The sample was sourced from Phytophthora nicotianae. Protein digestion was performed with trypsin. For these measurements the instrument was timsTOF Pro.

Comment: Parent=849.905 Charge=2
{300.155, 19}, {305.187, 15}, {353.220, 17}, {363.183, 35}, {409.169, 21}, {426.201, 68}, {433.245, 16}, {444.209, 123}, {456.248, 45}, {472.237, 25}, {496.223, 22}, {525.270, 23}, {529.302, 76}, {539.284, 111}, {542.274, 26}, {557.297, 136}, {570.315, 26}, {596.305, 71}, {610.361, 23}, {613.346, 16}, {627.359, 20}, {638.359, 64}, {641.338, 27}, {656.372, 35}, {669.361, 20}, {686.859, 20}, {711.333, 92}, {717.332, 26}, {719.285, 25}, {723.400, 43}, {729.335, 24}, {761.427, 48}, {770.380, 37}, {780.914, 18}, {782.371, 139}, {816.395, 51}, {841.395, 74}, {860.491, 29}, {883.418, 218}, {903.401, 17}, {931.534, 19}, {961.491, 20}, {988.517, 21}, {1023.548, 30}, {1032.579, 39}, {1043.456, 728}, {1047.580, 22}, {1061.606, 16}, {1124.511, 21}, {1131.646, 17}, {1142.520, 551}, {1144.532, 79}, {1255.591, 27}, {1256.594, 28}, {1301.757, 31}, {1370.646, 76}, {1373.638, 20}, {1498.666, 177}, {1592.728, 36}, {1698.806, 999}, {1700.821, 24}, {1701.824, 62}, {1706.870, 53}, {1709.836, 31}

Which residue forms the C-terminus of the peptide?
It is lysine (K).

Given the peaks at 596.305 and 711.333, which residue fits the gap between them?
Gap: 115.028 | Match: aspartate (D) | Residue mass: 115.027

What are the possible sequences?
SLGADIVC[Carbamidomethyl]TADYAGSAK (confidence 99%)

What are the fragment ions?
mz,ion
300.155,internal ADI
305.187,y3
426.201,b5-H2O
433.245,y5
444.209,b5
529.302,a6
539.284,b6-H2O
557.297,b6
596.305,y6
638.359,b7-H2O
656.372,b7
711.333,y7
782.371,y8
816.395,b8
841.395,parent-NH3 2+
883.418,y9
1043.456,y10
1124.511,y11-H2O
1142.520,y11
1255.591,y12
1256.594,y12 iso1
1370.646,y13
1498.666,y15
1698.806,parent

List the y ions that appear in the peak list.
y3, y5, y6, y7, y8, y9, y10, y11, y12, y13 and y15.